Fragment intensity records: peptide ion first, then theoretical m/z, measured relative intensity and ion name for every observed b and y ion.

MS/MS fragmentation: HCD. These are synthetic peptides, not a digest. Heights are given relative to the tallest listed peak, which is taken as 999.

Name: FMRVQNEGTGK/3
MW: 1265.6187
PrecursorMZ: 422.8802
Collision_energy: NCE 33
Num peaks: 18
147.113 410 y1
204.134 899 y2
218.112 90 b3++
279.116 50 b2
305.182 330 y3
331.676 50 b5++
362.203 699 y4
388.697 20 b6++
435.217 350 b3
491.246 220 y5
494.762 470 y9++
534.286 170 b4
560.282 999 y10++
605.289 230 y6
662.344 280 b5
733.348 50 y7
776.387 250 b6
832.416 50 y8

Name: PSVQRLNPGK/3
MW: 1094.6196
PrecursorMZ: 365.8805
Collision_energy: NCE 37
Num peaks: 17
147.113 571 y1
185.092 268 b2
204.134 731 y2
284.160 54 b3
284.664 196 b5++
301.187 999 y3
341.206 71 b6++
398.227 161 b7++
406.741 18 y7++
412.219 54 b4
415.230 54 y4
456.275 71 y8++
499.791 71 y9++
528.314 18 y5
568.320 107 b5
795.447 428 b7
812.474 375 y7

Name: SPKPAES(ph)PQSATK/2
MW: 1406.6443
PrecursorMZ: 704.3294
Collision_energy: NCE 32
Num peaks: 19
147.113 100 y1
185.092 370 b2
248.160 130 y2
313.187 599 b3
319.198 70 y3
406.230 100 y4
410.240 40 b4
481.277 30 b5
548.240 120 y10++
610.320 90 b6
612.287 549 y11++
631.341 460 y6
660.813 120 y12++
777.318 30 b7
798.339 80 y7
1002.429 40 b9
1095.472 999 y10
1160.498 40 b11
1223.567 40 y11

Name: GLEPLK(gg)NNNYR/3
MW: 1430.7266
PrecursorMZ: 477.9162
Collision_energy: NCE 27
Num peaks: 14
171.113 270 b2
175.119 60 y1
300.155 50 b3
338.182 90 y2
452.225 70 y3
461.728 70 y6++
518.270 60 y7++
547.783 20 b9++
566.268 100 y4
566.797 999 y8++
631.318 30 y9++
680.311 210 y5
922.449 130 y6
1035.533 50 y7